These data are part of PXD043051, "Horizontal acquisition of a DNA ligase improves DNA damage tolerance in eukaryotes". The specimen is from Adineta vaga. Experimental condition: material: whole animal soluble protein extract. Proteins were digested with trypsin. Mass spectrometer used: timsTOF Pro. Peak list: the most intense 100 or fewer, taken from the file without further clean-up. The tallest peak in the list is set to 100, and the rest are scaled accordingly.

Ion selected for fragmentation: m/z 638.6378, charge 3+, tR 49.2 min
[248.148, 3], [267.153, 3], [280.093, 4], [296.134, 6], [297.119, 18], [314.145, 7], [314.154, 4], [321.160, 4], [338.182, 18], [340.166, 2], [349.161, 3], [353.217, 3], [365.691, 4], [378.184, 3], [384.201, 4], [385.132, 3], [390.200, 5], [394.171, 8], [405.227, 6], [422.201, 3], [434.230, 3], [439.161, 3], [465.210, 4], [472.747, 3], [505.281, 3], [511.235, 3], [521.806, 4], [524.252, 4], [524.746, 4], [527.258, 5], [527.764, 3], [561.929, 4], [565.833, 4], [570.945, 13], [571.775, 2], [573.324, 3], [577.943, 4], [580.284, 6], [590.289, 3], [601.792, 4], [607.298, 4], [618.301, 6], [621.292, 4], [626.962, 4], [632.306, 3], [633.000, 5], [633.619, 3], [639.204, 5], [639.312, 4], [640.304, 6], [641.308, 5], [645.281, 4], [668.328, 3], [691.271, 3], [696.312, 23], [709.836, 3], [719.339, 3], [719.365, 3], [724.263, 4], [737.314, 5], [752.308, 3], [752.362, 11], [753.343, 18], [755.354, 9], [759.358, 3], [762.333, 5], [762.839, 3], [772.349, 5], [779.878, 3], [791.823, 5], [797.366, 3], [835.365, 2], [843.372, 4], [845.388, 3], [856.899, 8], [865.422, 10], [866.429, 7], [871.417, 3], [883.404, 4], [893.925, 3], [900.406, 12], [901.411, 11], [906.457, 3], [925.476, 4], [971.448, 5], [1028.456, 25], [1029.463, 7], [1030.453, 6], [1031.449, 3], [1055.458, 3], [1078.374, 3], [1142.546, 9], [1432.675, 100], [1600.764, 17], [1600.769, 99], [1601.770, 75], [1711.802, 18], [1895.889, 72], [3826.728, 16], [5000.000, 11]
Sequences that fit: {"QGQPAPGHIGAGFWGDYR": 0.99}
PTMs: none; Elemental formula: C87H120N26O24; Calculated monoisotopic mass: 1912.8969 Da; Precursor error: -2.8 ppm; Intensity explained: 38%; Bonds covered: 9 of 17; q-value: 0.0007; Observed mass: 1912.892 Da
Labelled peaks:
296.13 b3-H2O
297.12 b3-NH3
314.15 b3
321.16 y2-NH3
338.18 y2
378.18 b8-H2O(2+)
394.17 b4-NH3
405.23 internal PGHI
422.20 y6(2+)
465.21 b5-NH3
527.26 b12-H2O(2+)
527.76 b12-H2O(2+) isotope
618.30 b7-H2O
696.31 y5
752.36 y14(2+)
755.35 b8-H2O
843.37 y6
900.41 y7
901.41 y7 isotope
925.48 b10-H2O
971.45 y8
1028.46 y9
1029.46 y9 isotope
1432.68 y13
1600.76 y15
1711.80 y16-NH3